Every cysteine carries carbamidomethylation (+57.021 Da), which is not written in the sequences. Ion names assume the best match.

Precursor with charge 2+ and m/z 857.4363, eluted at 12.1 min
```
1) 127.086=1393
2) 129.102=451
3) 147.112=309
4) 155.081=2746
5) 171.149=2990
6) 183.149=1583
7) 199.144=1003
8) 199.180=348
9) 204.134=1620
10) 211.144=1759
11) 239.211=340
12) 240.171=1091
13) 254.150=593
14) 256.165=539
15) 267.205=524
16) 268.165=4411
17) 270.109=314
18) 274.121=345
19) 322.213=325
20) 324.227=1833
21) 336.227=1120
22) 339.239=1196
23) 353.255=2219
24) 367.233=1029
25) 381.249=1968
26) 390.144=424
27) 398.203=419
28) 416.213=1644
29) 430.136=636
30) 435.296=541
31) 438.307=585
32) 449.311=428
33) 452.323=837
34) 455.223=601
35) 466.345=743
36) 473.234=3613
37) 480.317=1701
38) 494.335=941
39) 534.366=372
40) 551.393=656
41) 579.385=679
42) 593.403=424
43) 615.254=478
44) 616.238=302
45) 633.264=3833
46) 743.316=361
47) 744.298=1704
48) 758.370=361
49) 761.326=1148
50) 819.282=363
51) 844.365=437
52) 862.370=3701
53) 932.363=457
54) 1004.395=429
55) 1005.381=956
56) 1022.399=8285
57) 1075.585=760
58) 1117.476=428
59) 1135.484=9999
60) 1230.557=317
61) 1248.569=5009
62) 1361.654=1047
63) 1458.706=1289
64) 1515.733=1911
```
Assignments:
  147.112 y1 +K
  204.134 y2 +G
  416.213 y4 +PD
  473.234 y5 +G
  633.264 y6 +C
  761.326 y7 +Q
  862.370 y8 +T
  1022.399 y9 +C
  1135.484 y10 +L
  1248.569 y11 +L
  1361.654 y12 +L
  1458.706 y13 +P
  1515.733 y14 +G
  758.370 y14^2+
  199.144 b2 +VV
  256.165 b3 +G
  579.385 b6 +PLL
  129.102 y1-H2O
  398.203 y4-H2O
  455.223 y5-H2O
  615.254 y6-H2O
  616.238 y6-NH3
  743.316 y7-H2O
  744.298 y7-NH3
  844.365 y8-H2O
  1004.395 y9-H2O
  1005.381 y9-NH3
  1117.476 y10-H2O
  1230.557 y11-H2O
  171.149 a2
  551.393 a6
  127.086 int. GP-CO
  155.081 int. GP
  183.149 int. PL-CO
  211.144 int. PL
  254.150 int. VGP
  268.165 int. GPL
  270.109 int. GPD
  274.121 int. LC
  324.227 int. PLL
  367.233 int. VGPL
  381.249 int. GPLL
  390.144 int. CTQ
  430.136 int. CGPD
Best candidate: VVGPLLLCTQCGPDGK (confident, 99%)
Modified residues: only the fixed ones | Elemental formula: C73H124N20O23S2 | Calculated mass: 1712.8590 Da | Error: -0.5 ppm | Share of listed intensity explained: 83% | Backbone bonds with an ion: 13 of 15 | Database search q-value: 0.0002 | Residues whose order the peaks leave open: P13-D14

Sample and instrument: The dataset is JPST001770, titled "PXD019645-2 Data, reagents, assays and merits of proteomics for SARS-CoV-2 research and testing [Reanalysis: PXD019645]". The peptides come from proteins digested with trypsin. The mass spectrometer used for acquisition was Orbitrap Fusion Lumos.